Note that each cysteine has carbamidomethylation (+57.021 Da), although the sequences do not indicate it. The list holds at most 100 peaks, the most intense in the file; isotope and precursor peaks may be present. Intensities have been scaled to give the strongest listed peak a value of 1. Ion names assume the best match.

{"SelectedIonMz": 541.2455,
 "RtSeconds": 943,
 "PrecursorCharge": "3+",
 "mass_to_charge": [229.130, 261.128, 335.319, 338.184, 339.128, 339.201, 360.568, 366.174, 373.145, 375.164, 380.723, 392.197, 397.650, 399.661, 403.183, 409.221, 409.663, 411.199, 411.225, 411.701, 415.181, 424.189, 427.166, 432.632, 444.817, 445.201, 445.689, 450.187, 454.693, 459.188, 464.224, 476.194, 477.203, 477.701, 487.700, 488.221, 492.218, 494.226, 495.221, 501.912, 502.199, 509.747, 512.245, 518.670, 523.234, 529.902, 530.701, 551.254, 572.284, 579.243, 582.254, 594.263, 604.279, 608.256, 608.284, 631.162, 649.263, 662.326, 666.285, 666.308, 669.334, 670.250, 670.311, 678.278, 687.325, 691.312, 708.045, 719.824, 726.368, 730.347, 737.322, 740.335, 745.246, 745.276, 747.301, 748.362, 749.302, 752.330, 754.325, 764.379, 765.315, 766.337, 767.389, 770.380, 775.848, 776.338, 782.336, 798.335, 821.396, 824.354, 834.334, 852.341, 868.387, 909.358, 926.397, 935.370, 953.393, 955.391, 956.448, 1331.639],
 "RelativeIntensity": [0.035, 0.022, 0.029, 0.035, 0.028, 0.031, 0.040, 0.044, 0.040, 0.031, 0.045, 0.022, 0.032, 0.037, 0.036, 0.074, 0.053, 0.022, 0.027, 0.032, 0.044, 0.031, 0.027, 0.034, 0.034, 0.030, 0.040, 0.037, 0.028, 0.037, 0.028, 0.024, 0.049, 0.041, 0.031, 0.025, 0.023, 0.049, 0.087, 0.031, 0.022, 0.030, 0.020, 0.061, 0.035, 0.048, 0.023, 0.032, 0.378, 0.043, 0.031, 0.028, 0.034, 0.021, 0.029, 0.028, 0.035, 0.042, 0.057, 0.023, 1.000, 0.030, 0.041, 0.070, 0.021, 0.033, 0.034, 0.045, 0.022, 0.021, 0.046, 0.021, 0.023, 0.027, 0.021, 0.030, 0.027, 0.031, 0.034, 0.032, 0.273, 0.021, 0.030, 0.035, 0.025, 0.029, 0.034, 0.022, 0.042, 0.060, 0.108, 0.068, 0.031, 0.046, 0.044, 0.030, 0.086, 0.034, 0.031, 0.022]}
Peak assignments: 669.334 y5 | 572.284 y4 | 765.315 b7 | 834.334 b8-H2O | 495.221 internal PYYA | 953.393 b9 | 409.221 y3 | 678.278 b6 | 852.341 b8 | 824.354 a8 | 477.203 b9++ | 737.322 a7 | 477.701 b9++ isotope | 229.130 y2-NH3 | 770.380 y6 | 424.189 internal PYY | 935.370 b9-H2O | 488.221 b4-H2O | 775.848 y13++ | 492.218 internal YRN(+0.98)G | 392.197 y3-NH3 | 747.301 b7-H2O
Peptide: ADYRN(+0.98)GSSTPYYAR - fairly confident
Calculated monoisotopic mass: 1620.7168 Da | Mass error: -1.3 ppm | Bonds covered: 7 of 13 | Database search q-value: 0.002 | Protein: Type I secretion outer membrane protein RsaFa (rsaFa, A0A0H3C731) | Residues: 284-297 | Species: Caulobacter vibrioides

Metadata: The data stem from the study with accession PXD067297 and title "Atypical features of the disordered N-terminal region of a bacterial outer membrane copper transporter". Sample species: Caulobacter vibrioides NA1000. Conditions of this sample: strain: NA1000; medium: PYE. The proteins underwent trypsin digestion. Mass spectrometer: timsTOF Pro.